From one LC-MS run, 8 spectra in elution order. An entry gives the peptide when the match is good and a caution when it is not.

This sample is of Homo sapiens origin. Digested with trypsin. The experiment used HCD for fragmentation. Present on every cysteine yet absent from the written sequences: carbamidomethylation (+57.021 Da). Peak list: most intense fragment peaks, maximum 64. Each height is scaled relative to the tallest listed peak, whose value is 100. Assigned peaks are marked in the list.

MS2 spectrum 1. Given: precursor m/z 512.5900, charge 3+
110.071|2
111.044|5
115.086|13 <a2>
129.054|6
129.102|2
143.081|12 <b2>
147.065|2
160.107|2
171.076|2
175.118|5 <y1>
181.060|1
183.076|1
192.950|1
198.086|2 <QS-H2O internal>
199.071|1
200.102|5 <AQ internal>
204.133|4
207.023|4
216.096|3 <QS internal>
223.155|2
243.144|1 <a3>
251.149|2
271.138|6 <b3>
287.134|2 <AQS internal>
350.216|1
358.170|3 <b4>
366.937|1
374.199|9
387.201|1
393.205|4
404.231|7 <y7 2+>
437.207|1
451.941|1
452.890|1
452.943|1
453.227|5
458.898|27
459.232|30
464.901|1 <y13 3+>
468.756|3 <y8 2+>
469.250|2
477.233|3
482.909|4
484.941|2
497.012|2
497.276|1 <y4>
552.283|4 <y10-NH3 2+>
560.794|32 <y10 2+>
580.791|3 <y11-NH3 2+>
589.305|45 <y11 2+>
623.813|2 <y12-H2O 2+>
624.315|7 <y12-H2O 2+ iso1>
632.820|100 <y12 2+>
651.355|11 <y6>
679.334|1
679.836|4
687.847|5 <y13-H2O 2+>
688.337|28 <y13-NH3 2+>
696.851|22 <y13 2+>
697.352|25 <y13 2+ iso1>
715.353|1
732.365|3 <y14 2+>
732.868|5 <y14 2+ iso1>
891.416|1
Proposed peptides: {"AAQSGPSERPGPPQR with an M+1 precursor": 0.90}

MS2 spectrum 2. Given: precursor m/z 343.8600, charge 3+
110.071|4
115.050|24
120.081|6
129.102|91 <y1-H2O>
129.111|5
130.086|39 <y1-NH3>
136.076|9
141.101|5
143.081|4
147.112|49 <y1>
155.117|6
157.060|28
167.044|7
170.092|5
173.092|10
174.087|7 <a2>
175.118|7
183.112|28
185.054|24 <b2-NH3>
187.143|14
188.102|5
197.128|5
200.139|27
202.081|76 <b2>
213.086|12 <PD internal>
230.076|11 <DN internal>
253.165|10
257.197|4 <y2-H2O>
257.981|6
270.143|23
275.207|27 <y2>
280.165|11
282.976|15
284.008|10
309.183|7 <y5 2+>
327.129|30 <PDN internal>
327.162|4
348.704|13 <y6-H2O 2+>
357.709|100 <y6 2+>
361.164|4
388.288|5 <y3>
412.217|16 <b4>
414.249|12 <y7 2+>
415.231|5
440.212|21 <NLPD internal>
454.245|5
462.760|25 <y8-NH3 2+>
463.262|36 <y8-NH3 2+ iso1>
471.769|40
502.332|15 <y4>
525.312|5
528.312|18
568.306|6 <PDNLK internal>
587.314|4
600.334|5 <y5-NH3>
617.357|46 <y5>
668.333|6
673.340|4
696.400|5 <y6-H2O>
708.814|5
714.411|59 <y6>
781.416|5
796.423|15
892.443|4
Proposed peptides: {"SNLPDNLKK with an M+1 precursor": 0.90}

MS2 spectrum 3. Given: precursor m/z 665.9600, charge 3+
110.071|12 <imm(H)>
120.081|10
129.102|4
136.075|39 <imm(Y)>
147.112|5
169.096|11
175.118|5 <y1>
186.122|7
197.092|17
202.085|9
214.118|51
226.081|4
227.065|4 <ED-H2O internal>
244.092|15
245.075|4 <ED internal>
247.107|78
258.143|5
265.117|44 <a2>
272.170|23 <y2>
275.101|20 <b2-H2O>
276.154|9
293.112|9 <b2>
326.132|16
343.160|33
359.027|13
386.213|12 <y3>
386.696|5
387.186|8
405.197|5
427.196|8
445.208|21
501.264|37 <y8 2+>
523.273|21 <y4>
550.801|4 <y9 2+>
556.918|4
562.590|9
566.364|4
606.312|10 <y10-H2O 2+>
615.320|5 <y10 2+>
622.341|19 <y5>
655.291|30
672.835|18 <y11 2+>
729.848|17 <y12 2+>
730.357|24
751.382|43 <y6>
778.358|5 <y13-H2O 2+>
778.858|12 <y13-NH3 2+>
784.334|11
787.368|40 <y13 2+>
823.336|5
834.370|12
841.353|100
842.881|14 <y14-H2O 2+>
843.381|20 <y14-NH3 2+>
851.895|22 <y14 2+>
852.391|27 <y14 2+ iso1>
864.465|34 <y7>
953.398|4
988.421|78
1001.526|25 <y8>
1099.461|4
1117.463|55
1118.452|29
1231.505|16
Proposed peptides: {"EYEDNDEVHIEVHNPR with an M+1 precursor": 0.80, "EYEDN[Deamidated]DEVHIEVHNPR": 0.10}
The extra dalton could be deamidation or an isotope peak.

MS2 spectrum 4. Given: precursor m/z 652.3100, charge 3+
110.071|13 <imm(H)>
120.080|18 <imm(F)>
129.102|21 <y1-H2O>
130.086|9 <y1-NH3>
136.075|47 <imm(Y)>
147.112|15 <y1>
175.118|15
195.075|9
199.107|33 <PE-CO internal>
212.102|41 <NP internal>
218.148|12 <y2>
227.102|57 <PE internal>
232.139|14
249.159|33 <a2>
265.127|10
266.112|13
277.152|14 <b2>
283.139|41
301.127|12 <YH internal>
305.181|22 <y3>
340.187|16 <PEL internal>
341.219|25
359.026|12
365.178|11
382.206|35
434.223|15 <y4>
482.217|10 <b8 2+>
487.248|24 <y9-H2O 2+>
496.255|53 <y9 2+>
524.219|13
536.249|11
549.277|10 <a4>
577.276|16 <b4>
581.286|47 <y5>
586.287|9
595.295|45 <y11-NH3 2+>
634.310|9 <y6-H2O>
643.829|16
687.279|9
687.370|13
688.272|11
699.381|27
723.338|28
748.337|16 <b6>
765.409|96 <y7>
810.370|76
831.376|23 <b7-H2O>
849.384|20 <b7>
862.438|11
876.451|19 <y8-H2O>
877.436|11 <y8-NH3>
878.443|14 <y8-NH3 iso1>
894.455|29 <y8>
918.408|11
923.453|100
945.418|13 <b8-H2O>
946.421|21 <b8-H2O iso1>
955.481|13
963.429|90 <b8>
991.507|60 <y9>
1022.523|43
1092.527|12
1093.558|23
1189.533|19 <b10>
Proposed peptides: {"YLYHGNTNPELAFESAK with an M+1 precursor": 0.90}

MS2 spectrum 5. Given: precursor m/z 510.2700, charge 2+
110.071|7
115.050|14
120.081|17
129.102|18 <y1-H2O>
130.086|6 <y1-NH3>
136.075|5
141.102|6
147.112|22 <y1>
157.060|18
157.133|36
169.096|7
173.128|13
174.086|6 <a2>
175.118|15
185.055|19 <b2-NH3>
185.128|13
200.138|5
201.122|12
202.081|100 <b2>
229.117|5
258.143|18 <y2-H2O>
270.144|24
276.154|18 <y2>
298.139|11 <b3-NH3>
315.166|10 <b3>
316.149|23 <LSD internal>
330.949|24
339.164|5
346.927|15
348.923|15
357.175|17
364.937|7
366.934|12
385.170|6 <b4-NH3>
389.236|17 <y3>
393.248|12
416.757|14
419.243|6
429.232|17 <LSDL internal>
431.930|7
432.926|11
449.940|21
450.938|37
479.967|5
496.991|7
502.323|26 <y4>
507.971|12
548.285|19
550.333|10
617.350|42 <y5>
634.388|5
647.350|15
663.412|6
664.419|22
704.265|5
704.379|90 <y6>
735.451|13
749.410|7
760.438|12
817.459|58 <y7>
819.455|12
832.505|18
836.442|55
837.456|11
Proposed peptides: {"SNLSDLLEK with an M+1 precursor": 0.90}

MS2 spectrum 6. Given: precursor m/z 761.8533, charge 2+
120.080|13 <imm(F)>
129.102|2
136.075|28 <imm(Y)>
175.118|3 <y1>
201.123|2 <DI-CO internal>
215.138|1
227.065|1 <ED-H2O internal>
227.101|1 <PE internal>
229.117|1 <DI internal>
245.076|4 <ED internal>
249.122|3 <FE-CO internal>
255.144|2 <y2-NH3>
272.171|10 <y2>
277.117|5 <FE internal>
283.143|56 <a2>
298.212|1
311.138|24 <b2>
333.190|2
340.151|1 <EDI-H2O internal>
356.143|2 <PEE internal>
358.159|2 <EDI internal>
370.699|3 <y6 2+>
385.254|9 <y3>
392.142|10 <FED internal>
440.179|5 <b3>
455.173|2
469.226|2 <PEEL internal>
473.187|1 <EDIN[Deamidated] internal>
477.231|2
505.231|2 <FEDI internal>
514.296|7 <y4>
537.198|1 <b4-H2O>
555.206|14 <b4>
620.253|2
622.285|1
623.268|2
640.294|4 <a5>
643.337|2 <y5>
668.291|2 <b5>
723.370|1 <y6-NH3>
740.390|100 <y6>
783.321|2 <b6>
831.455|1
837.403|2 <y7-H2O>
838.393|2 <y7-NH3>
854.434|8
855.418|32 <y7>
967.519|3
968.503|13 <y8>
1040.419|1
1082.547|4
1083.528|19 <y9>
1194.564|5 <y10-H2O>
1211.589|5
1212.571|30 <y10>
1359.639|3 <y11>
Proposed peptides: {"YFEDIN[Deamidated]PEELPR": 0.99}

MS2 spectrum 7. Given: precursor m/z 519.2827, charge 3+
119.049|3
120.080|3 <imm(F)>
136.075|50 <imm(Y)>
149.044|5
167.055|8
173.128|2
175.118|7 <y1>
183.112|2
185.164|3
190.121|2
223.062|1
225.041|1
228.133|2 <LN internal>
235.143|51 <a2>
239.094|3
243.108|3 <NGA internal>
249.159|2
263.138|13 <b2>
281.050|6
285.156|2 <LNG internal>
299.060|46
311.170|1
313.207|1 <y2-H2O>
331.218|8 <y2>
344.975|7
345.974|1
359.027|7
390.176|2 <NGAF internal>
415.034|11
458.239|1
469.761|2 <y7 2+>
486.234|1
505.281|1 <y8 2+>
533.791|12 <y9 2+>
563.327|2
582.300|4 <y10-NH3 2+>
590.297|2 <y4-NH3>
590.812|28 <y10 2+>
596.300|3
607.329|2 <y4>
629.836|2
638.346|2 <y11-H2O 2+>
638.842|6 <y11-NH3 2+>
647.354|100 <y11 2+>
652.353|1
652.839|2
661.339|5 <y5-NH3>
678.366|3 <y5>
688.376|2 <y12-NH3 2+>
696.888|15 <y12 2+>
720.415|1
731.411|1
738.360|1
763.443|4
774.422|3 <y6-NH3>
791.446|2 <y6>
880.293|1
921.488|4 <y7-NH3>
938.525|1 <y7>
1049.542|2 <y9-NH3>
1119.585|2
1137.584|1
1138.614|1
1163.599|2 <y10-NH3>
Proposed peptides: {"YVLNGAFLAFERR": 0.99}

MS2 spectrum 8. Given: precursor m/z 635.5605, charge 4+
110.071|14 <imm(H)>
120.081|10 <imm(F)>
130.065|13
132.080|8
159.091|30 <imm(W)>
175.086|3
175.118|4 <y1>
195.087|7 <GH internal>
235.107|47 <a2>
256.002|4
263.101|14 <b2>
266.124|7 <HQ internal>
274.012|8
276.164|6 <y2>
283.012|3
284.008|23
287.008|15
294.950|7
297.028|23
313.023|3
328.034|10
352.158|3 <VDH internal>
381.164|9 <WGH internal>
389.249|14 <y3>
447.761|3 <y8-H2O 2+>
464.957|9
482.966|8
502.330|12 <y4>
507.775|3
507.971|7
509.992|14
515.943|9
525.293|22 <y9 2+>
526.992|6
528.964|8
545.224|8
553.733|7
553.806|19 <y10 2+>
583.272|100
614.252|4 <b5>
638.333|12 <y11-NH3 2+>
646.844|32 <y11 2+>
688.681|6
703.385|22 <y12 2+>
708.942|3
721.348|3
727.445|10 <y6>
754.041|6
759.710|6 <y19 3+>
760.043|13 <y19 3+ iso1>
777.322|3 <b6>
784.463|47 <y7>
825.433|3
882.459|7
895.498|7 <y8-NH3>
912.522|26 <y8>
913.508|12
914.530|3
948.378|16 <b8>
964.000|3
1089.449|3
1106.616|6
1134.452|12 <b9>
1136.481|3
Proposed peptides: {"DFVDHYNGWIWGHQGPQLLTR": 0.99}